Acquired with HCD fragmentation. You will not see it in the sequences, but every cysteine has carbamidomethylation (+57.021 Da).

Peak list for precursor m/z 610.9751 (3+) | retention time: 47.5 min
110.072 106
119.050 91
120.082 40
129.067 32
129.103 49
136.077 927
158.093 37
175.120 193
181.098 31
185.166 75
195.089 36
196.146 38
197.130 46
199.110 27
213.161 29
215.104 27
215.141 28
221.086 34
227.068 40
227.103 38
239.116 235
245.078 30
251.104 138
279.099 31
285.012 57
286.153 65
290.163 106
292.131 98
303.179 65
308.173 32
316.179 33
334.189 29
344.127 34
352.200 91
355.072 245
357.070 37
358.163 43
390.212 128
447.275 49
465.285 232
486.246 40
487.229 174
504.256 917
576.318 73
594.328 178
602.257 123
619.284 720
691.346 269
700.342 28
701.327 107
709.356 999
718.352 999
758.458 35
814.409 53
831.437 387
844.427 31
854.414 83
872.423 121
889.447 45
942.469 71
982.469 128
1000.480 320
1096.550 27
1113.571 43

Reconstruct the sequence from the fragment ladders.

From precursor m/z 610.9751 and charge 3+, the neutral mass comes to 1829.903 Da.

y ions, from the C-terminus, starting at water plus a proton (19.018):
y1 175.120: +156.102 = R
y2 303.179: +128.059 = Q
y3 390.212: +87.033 = S
y4 504.256: +114.044 = N
y5 619.284: +115.028 = D
y6 718.352: +99.068 = V
y7 831.437: +113.085 = L/I
The gap from the last y ion to the whole peptide (MH+) is 999.47, which corresponds to a stretch that the mass alone does not identify

b series, read from the N-terminus, beginning at a proton (1.007):
b2 239.116: +238.109 = a gap that could be H + T
b3 352.200: +113.084 = L/I
b4 465.285: +113.085 = L/I
b5 594.328: +129.043 = E
b6 709.356: +115.028 = D
b7 872.423: +163.067 = Y
b8 1000.480: +128.057 = Q
b9 1113.571: +113.091 = L/I

These steps get as far as {238.109}LLEDYQLVDNSQR, leaving the gaps open. L is written for L/I.

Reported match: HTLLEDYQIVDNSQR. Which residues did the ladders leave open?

238.109 Da is HT, whose residues add up to 238.107.
Total: 1829.891 Da calculated, 1829.903 Da from the precursor.

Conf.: confident
Fragment ions:
H immonium	110.072
Y immonium	136.077
y1-NH3+	158.093
y1+	175.120
internal-IV-CO	185.166
internal-TL-H2O	197.130
internal-IV	213.161
internal-VD	215.104
internal-TL	215.141
internal-ED-H2O	227.068
b2+	239.116
internal-ED	245.078
internal-DY-CO	251.104
internal-DY	279.099
y2-NH3+	286.153
internal-YQ	292.131
y2+	303.179
b3-H2O+	334.189
b3+	352.200
internal-LED	358.163
y3+	390.212
b4-H2O+	447.275
b4+	465.285
y4-H2O+	486.246
y4-NH3+	487.229
y4+	504.256
b5-H2O+	576.318
b5+	594.328
y5-NH3+	602.257
y5+	619.284
b6-H2O+	691.346
y6-H2O+	700.342
y6-NH3+	701.327
b6+	709.356
y6+	718.352
y7-NH3+	814.409
y7+	831.437
a7+	844.427
b7-H2O+	854.414
b7+	872.423
y8-NH3+	942.469
b8-H2O+	982.469
b8+	1000.480
b9+	1113.571